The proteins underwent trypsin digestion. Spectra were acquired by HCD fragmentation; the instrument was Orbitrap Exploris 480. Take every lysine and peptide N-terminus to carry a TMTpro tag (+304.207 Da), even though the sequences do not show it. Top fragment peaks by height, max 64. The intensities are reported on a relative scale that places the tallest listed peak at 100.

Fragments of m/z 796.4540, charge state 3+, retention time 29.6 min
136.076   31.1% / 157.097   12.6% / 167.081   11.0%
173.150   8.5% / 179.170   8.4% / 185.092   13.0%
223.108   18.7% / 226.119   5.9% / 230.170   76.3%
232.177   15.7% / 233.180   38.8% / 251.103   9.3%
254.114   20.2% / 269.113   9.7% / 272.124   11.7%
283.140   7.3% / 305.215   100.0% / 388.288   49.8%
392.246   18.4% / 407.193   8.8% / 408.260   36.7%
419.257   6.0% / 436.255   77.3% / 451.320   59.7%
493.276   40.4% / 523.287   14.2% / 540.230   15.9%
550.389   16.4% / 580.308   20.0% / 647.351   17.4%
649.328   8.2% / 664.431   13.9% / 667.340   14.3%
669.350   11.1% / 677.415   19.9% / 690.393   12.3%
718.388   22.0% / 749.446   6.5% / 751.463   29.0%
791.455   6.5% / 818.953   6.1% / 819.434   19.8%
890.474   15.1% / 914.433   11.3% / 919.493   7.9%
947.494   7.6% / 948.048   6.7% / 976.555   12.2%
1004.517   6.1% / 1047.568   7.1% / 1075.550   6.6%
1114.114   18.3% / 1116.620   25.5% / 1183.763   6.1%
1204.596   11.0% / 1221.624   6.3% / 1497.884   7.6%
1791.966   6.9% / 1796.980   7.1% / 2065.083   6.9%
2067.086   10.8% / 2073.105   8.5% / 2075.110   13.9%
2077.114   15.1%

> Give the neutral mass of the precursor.
2386.340 Da, found by subtracting 1.00728 from the m/z and multiplying the difference by 3.

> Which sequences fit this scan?
MGPGATAGGAEKSNVK (prob. 99%)

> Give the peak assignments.
internal-PGA at 226.119, internal-GPGA at 283.140, whole tag at 305.215, a1 at 408.260, b1 at 436.255, y1 at 451.320, b2 at 493.276, y2 at 550.389, b4 at 647.351, y3 at 664.431, a5 at 690.393, b5 at 718.388, y9^2 at 749.446, y4 at 751.463, b12^2 at 818.953, b6 at 819.434, b7 at 890.474, b14^2 at 919.493, b8 at 947.494, y14^2 at 948.048, y15^2 at 976.555, b9 at 1004.517, b10 at 1075.550, y5 at 1183.763, b11 at 1204.596, y9 at 1497.884

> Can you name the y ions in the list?
y1, y2, y3, y4, y5, y9, y14 and y15.

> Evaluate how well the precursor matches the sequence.
The theoretical m/z is 796.4559, which gives an error of -2.4 ppm.

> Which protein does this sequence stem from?
Ras-related protein Rab-1A (RAB1A, P62820), residues 176 to 191.